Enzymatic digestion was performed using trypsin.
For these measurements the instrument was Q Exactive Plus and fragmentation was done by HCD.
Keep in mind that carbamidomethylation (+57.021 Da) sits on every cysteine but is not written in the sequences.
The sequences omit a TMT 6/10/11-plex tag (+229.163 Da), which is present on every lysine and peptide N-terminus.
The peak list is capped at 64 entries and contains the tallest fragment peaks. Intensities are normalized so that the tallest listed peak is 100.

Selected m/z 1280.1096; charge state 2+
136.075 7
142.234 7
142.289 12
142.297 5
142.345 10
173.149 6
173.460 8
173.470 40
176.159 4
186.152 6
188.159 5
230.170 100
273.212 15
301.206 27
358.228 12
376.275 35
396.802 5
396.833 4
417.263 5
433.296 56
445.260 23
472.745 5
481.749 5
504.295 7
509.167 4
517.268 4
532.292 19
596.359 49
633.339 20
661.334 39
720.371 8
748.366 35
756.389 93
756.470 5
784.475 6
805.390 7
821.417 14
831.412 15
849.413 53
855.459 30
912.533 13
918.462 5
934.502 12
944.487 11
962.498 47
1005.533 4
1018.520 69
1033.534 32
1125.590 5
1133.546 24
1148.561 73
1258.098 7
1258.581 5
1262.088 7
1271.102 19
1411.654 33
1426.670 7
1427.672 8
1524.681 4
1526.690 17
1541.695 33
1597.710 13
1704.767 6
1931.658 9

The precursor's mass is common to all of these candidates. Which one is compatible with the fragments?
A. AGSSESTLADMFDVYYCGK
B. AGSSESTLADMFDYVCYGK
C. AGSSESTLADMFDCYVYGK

B

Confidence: 0.99
Annotation: 136.08 (immonium Y); 230.17 (tag ion); 273.21 (a1); 301.21 (b1); 358.23 (b2); 376.28 (y1); 417.26 (a3); 433.30 (y2); 445.26 (b3); 504.30 (a4); 509.17 (DMFD internal); 532.29 (b4); 596.36 (y3); 633.34 (a5); 661.33 (b5); 720.37 (a6); 748.37 (b6); 756.39 (y4); 821.42 (a7); 849.41 (b7); 855.46 (y5); 934.50 (a8); 944.49 (b8-H2O); 962.50 (b8); 1005.53 (a9); 1018.52 (y6); 1033.53 (b9); 1133.55 (y7); 1148.56 (b10); 1271.10 (precursor-H2O++); 1411.65 (y9); 1426.67 (b12); 1427.67 (b12 M+1); 1526.69 (y10); 1541.70 (b13); 1597.71 (y11); 1704.77 (b14)